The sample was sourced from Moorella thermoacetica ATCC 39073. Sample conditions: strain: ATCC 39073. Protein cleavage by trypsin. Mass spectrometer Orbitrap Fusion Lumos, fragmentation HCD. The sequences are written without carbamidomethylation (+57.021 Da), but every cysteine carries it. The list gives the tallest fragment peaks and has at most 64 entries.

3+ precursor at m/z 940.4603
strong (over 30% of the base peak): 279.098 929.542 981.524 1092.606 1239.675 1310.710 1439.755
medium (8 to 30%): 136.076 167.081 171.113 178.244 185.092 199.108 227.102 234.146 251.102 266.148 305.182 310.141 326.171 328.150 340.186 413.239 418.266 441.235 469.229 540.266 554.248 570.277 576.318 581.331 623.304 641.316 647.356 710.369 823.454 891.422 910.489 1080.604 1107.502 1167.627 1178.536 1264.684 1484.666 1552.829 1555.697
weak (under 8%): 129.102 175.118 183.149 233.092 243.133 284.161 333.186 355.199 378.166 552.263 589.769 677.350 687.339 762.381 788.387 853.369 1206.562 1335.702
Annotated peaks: 234.146 y2 +SK; 305.182 y3 +A; 418.266 y4 +I; 581.331 y5 +Y; 710.369 y6 +E; 823.454 y7 +L; 910.489 y8 +S; 981.524 y9 +A; 1080.604 y10 +V; 1167.627 y11 +S; 1264.684 y12 +P; 1335.702 y13 +A; 279.098 b2 +YD; 378.166 b3 +V; 570.277 b10 2+; 1484.666 b13 +ETD; 1555.697 b14 +A; 129.102 y1-H2O; 251.102 a2; 266.148 int PSV-H2O; 284.161 int PSV; 326.171 int PID; 355.199 int APSV; 576.318 int PIDLH; 647.356 int PIDLHA; 136.076 immonium Y
Likeliest peptide: YDVPIDLHADETDAPSVASLEYIASK
How sure: 0.99
Elemental formula: C125H191N29O45
Calculated monoisotopic mass: 2818.3549 Da
Explained intensity: 38%
Bond coverage: 15 of 25
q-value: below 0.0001
Neutral mass: 2818.359 Da
Order not shown by the fragments: Y1-D2, P4-D10, E11-D13, S25-K26
Likely interfering peptide: TPELEAFYPTSVLVTGR, charge 2, m/z 940.50; its peaks: 175.118 y1; 199.108 b2; 328.150 b3; 333.186 y3; 441.235 b4; 641.316 b6; 788.387 b7; 929.542 y9; 1092.606 y10; 1239.675 y11; 1310.710 y12; 1439.755 y13; 1552.829 y14